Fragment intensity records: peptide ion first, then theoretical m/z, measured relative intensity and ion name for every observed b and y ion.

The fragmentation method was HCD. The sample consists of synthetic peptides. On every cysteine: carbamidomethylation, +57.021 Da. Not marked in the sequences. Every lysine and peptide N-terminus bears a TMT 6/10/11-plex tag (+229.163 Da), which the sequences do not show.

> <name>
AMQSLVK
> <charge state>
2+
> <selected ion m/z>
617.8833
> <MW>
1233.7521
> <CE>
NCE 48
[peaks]
(301.207, 100) b1;
(376.276, 63) y1;
(432.248, 48) b2;
(475.344, 28) y2;
(560.306, 43) b3;
(588.428, 10) y3;
(647.338, 49) b4;
(675.460, 13) y4;
(760.422, 17) b5;
(803.519, 3) y5;
(859.491, 5) b6;
(934.559, 3) y6

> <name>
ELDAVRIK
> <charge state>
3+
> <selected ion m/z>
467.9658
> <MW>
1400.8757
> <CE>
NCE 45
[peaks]
(323.234, 2) y3^2;
(359.213, 42) b1;
(372.768, 1) y4^2;
(376.276, 52) y1;
(408.287, 20) y5^2;
(457.269, 4) b6^2;
(465.800, 2) y6^2;
(472.297, 22) b2;
(489.360, 30) y2;
(522.342, 3) y7^2;
(587.324, 100) b3;
(658.361, 27) b4;
(757.429, 8) b5

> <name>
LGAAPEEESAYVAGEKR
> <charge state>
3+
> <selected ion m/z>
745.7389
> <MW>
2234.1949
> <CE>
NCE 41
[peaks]
(175.119, 20) y1;
(266.692, 13) y2^2;
(343.254, 26) b1;
(359.724, 2) y4^2;
(395.243, 3) y5^2;
(400.276, 26) b2;
(444.777, 3) y6^2;
(471.313, 62) b3;
(526.309, 5) y7^2;
(532.377, 18) y2;
(542.350, 100) b4;
(561.827, 3) y8^2;
(605.343, 7) y9^2;
(639.403, 1) b5;
(669.864, 4) y10^2;
(718.441, 10) y4;
(734.386, 3) y11^2;
(768.445, 30) b6;
(789.478, 19) y5;
(798.907, 2) y12^2;
(847.433, 14) y13^2;
(882.952, 4) y14^2;
(888.546, 13) y6;
(897.488, 17) b7;
(946.981, 4) y16^2;
(1026.531, 7) b8;
(1031.049, 2) b16^2;
(1051.610, 11) y7;
(1113.562, 6) b9;
(1122.647, 6) y8;
(1184.600, 7) b10;
(1209.679, 8) y9;
(1338.721, 5) y10;
(1347.663, 2) b11;
(1467.764, 3) y11;
(1596.807, 2) y12;
(1693.859, 5) y13

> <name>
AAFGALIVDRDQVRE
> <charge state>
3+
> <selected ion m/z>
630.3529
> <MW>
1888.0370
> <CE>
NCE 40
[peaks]
(148.060, 6) y1;
(301.207, 29) b1;
(304.162, 10) y2;
(372.244, 31) b2;
(401.712, 71) y6^2;
(403.230, 9) y3;
(459.225, 2) y7^2;
(508.760, 3) y8^2;
(519.313, 15) b3;
(531.289, 47) y4;
(565.302, 3) y9^2;
(576.334, 54) b4;
(621.844, 4) y10^2;
(622.372, 6) b10^2;
(646.315, 11) y5;
(647.371, 100) b5;
(657.362, 2) y11^2;
(679.885, 23) b11^2;
(685.873, 4) y12^2;
(743.914, 11) b12^2;
(759.407, 6) y13^2;
(760.456, 49) b6;
(793.449, 7) b13^2;
(794.926, 8) y14^2;
(873.540, 8) b7;
(1087.635, 5) b9;
(1129.596, 1) y9